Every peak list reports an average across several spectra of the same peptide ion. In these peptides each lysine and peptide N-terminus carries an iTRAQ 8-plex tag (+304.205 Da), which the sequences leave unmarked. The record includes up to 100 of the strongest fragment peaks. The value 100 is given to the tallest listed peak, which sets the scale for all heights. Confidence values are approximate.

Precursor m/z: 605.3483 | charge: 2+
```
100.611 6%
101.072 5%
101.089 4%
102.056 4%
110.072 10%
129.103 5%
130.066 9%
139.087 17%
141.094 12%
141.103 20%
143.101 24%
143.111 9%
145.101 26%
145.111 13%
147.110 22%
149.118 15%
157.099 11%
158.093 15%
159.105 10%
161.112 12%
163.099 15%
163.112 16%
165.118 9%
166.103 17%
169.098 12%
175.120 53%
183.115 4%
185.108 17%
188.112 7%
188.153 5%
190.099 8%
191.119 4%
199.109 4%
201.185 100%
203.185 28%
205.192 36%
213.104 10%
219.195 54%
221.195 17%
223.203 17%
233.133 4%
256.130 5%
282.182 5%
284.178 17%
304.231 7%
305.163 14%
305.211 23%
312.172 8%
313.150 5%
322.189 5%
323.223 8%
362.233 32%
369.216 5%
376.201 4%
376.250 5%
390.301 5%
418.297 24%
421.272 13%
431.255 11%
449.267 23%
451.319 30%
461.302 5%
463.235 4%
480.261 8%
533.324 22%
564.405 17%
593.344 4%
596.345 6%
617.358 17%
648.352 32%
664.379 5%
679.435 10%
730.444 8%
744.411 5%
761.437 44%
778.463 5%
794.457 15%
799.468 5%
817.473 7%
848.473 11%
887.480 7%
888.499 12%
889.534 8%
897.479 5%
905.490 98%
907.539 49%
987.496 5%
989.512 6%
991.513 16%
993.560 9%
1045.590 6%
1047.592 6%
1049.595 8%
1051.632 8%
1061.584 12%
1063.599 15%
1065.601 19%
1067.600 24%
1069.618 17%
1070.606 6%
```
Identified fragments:
ion	m/z
y1 +R	175.120
y2 +F	322.189
y4 +SA	480.261
y5 +L	593.344
y6 +A	664.379
y7 +P	761.437
y8 +S	848.473
b1 +G	362.233
b2 +S	449.267
b4 +PA	617.358
b5 +L	730.444
b6 +S	817.473
b7 +A	888.499
y1-NH3	158.093
y2-NH3	305.163
y3-NH3	376.201
y4-NH3	463.235
y7-NH3	744.411
b2-H2O	431.255
b6-H2O	799.468
a2	421.272
precursor-H2O^2+	596.345
int SPA	256.130
int PAL	282.182
int SPAL	369.216
tag ion	305.211
Sequence: GSPALSAFR [very strong]
Formula: C47[13C]7H88N15[15N]O15
Explained intensity: 23%
Protein: Phosphoribosylformylglycinamidine synthase (purL, P15254)
Residues whose order the peaks leave open: none

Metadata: The sample was taken from Escherichia coli. Fragmentation = HCD.